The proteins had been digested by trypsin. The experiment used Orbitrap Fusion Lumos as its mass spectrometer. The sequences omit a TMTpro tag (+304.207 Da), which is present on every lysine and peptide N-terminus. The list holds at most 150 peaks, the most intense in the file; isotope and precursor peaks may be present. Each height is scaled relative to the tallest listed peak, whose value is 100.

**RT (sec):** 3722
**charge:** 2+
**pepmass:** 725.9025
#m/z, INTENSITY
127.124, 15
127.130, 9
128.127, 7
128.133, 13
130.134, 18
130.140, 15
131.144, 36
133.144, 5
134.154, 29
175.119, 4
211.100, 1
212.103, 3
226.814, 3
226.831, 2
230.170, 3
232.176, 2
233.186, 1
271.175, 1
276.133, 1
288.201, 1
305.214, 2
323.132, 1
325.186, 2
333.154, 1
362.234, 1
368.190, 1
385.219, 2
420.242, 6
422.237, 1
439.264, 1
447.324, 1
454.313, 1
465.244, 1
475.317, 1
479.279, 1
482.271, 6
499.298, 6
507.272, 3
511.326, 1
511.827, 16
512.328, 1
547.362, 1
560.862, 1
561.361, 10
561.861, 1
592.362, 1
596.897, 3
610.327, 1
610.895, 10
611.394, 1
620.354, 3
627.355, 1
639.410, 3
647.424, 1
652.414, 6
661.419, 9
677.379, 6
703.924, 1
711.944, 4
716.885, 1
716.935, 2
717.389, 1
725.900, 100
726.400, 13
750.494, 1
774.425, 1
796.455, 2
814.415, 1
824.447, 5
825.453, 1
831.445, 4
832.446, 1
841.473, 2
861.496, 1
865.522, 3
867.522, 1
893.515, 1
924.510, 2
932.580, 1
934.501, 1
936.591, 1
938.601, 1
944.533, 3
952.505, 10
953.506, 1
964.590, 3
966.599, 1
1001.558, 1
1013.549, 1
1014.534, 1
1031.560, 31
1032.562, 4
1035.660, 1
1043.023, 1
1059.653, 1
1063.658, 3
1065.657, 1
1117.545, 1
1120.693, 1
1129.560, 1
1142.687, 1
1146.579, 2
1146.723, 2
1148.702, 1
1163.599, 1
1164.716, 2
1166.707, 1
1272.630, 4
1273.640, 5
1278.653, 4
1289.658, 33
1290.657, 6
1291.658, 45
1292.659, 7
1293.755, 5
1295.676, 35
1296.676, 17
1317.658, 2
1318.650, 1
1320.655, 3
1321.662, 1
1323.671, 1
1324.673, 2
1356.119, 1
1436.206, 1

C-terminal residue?
Arginine (R).

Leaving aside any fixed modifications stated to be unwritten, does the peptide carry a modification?
No, none.

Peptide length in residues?
It contains 10 residues.

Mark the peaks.
175.119 is y1 +R, 288.201 is y2 +L, 499.298 is y4 +PN, 627.355 is y5 +Q, 774.425 is y6 +F, 831.445 is y7 +G, 944.533 is y8 +L, 1031.560 is y9 +S, 420.242 is b1 +D, 507.272 is b2 +S, 620.354 is b3 +L, 677.379 is b4 +G, 824.447 is b5 +F, 952.505 is b6 +Q, 1163.599 is b8 +PN, 271.175 is y2-NH3, 385.219 is y3-NH3, 482.271 is y4-NH3, 610.327 is y5-NH3, 814.415 is y7-NH3, 1013.549 is y9-H2O, 1014.534 is y9-NH3, 934.501 is b6-H2O, 1146.579 is b8-NH3, 479.279 is a2, 592.362 is a3, 796.455 is a5, 924.510 is a6, 717.389 is parent-NH3^2+, 725.900 is parent^2+, 325.186 is PNL internal, 333.154 is GFQ internal, 305.214 is whole tag, 127.124 is reporter, 127.130 is reporter, 128.127 is reporter, 128.133 is reporter, 130.134 is reporter, 130.140 is reporter, 131.144 is reporter, 133.144 is reporter, 134.154 is reporter, 726.400 is parent^2+ isotope, 825.453 is b5 isotope, 832.446 is y7 isotope, 953.506 is b6 isotope, 1032.562 is y9 isotope

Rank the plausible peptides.
DSLGFQPNLR
Conf.: confident, 99%

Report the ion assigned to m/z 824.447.
Peak m/z 824.447 -> b5: the first 5 residues (DSLGF), charge 1+.